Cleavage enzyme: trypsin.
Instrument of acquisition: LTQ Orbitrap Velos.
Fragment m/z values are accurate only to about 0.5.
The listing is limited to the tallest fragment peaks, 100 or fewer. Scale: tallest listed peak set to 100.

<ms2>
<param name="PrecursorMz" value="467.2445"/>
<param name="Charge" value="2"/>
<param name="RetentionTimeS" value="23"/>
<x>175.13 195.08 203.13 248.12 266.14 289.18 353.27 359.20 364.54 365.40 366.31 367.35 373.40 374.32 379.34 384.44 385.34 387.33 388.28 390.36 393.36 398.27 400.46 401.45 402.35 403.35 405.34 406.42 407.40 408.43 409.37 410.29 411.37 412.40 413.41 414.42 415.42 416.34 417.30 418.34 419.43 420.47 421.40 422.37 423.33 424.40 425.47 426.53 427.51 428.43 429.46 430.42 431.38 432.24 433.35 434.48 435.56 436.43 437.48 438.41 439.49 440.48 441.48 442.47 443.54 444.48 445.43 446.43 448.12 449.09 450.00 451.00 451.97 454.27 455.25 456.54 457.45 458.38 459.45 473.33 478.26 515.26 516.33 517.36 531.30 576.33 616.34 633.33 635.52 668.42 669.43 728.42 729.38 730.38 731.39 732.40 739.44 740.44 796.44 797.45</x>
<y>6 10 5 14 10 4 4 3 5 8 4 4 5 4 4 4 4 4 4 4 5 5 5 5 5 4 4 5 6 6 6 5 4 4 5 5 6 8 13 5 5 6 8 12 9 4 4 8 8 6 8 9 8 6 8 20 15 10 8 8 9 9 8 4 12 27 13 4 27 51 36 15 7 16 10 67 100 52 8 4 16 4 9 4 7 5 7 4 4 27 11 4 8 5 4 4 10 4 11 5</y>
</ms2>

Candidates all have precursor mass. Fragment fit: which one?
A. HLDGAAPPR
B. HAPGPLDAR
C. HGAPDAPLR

HGAPDAPLR, choice C. Counting the matched b and y ions gives 6 for A, 3 for B and 10 for C.

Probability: 0.95
Assignments: {"y4": 456.54, "y6": 668.42, "b5": 478.26, "b3-H2O": 248.12, "y8": 796.44, "y6 M+1": 669.43, "b3": 266.14, "y7": 739.44, "b2": 195.08, "b6-H2O": 531.30, "y1": 175.13, "y8 M+1": 797.45, "y7 M+1": 740.44}